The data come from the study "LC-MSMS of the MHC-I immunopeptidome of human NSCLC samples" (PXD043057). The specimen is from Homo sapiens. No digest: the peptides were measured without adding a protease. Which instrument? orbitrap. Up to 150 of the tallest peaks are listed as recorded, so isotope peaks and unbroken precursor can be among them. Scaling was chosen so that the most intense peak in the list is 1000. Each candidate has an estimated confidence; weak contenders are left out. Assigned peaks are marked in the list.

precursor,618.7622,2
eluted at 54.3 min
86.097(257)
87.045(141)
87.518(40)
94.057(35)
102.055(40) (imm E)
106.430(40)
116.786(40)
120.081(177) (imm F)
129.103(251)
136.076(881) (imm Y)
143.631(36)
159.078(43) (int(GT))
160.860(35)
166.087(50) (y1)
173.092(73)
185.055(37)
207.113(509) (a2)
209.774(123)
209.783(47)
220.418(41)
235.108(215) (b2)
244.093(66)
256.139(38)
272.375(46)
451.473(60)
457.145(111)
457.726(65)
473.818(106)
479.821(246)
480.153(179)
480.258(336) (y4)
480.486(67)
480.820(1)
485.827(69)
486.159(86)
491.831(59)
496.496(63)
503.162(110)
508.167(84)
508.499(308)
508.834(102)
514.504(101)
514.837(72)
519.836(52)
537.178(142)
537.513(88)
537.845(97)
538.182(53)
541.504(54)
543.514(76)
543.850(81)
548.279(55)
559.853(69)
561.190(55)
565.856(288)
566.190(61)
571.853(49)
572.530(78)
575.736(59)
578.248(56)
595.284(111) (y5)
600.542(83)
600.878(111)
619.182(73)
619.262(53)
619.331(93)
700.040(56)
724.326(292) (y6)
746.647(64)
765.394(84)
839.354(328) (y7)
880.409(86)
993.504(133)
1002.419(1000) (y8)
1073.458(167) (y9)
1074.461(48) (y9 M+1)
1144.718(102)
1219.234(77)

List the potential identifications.
YAYDEDGTRF, 99%

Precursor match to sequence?
Referenced to the computed m/z of 618.7620, the error is +0.3 ppm.

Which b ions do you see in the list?
b2.